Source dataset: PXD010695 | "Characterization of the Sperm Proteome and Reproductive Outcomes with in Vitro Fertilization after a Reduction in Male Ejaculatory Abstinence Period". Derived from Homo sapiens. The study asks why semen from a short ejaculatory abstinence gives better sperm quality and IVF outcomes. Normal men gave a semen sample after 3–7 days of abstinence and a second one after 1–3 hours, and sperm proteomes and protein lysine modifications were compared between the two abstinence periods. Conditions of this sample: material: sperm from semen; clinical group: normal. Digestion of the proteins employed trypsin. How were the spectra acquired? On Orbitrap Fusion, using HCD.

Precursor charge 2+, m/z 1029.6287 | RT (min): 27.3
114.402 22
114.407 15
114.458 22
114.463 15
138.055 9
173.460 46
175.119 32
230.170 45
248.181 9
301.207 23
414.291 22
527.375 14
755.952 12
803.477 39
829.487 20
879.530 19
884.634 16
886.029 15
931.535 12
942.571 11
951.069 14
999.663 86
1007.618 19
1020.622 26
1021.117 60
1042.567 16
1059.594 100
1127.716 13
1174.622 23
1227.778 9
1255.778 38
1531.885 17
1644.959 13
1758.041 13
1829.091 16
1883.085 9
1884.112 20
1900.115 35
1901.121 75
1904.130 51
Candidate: (tmt)-ALLK(tmt)DQQPGTFLLR 99%
Modified residues: a TMT 6/10/11-plex tag on the N-terminus and a TMT 6/10/11-plex tag on K4
Formula: C89[13C]8H162N22[15N]2O24
Explained intensity: 65%
Backbone bonds with an ion: 11 of 13
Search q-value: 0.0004
Measured neutral mass: 2057.243 Da
Peak identities: 175.119 [y1]; 230.170 [whole tag]; 301.207 [b1]; 414.291 [b2]; 527.375 [b3]; 755.952 [b10++]; 803.477 [y7]; 829.487 [b11++]; 879.530 [y13++]; 884.634 [b4]; 886.029 [b12++]; 931.535 [y8]; 942.571 [b13++]; 999.663 [b5]; 1020.622 [prec-H2O++]; 1021.117 [prec-NH3++]; 1042.567 [y9-NH3]; 1059.594 [y9]; 1127.716 [b6]; 1174.622 [y10]; 1227.778 [a7]; 1255.778 [b7]; 1531.885 [y11]; 1644.959 [y12]; 1758.041 [y13]